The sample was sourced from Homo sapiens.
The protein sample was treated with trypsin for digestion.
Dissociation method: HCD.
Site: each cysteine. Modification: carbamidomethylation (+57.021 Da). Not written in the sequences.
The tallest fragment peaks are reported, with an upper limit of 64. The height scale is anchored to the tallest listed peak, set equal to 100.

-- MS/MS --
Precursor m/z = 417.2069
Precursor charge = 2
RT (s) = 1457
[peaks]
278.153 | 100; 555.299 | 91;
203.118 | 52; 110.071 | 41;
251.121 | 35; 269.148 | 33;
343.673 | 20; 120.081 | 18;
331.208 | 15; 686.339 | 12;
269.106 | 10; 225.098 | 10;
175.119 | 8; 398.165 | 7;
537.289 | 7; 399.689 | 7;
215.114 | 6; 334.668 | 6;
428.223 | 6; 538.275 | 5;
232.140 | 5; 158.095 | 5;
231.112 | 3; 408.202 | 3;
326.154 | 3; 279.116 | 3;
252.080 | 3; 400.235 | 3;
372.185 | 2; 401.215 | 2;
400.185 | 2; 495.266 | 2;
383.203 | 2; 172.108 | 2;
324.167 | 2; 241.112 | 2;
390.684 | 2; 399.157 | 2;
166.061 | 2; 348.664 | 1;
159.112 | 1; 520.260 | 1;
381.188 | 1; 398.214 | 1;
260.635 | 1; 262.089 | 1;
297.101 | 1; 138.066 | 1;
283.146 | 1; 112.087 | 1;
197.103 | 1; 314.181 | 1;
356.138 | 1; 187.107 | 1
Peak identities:
- 175.119: y1
- 232.140: y2
- 331.208: y3
- 555.299: y5
- 278.153: y5^2+
- 686.339: y6
- 343.673: y6^2+
- 279.116: b2
- 158.095: y1-NH3
- 215.114: y2-NH3
- 314.181: y3-NH3
- 401.215: y4-NH3
- 537.289: y5-H2O
- 538.275: y5-NH3
- 269.148: y5-H2O^2+
- 334.668: y6-H2O^2+
- 398.165: b3-H2O
- 251.121: a2
- 408.202: prec-H2O^2+
- 159.112: int(SV-CO)
- 187.107: int(SV)
- 197.103: int(HS-CO)
- 225.098: int(HS)
- 241.112: int(MH-CO)
- 269.106: int(MH)
- 324.167: int(HSV)
- 356.138: int(MHS)
- 381.188: int(HSVG)
- 110.071: imm H
- 112.087: imm R-NH3
- 120.081: imm F
Putative IDs:
#1 FMHSVGR 98%
Theoretical neutral mass: 832.4014 Da
Precursor error: -2.6 ppm
Matched intensity: 81%
Backbone bonds with an ion: 5 of 6
Protein: Oncostatin-M (OSM, P13725)
Location: 201-207
Order taken from the database: H3-S4